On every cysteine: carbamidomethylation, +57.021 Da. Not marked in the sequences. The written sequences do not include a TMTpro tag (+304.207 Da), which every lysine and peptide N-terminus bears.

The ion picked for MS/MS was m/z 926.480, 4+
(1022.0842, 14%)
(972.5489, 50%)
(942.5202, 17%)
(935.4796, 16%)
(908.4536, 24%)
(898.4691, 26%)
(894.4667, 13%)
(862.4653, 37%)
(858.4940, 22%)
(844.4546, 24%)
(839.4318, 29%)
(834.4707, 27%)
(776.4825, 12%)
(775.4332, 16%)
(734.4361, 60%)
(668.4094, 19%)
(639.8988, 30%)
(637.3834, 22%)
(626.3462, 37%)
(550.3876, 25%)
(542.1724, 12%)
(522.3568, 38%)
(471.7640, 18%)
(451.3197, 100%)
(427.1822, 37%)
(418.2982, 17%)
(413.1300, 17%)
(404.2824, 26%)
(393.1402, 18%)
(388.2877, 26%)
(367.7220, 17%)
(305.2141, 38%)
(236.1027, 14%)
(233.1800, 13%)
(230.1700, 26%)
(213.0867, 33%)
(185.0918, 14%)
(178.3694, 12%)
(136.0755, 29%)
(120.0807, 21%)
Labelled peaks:
- 451.32: y1
- 734.44: y4
- 972.55: b13-H3PO4(2+)
- 522.36: y2
- 305.21: cleaved tag
- 427.18: int(PDVD)
- 213.09: int(PD)
- 639.90: b6(2+)
- 898.47: b11-H2O(2+)
- 637.38: y3
- 858.49: b11-H3PO4(2+)
- 668.41: b7(2+)
- 367.72: y4(2+)
- 418.30: b1
- 185.09: int(PD-CO)
- 1022.08: b14-H3PO4(2+)
- 894.47: y5
Call: LEGELKGPS[+79.9663]VDVEVPDVDLECPDAK
How sure: probable
Lower-ranked matches: none
Modifications: phosphorylation on S9; Calculated monoisotopic mass: 3701.8933 Da; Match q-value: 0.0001; Protein's organism: Mus musculus; Measured neutral mass: 3701.891 Da; Order taken from the database: E2-K6, P8-E20

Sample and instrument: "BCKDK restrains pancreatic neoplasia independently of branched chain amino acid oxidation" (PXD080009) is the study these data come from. Biological source: Mus musculus. The protein sample was treated with trypsin for digestion. Acquisition details: instrument Orbitrap Fusion Lumos, fragmentation HCD.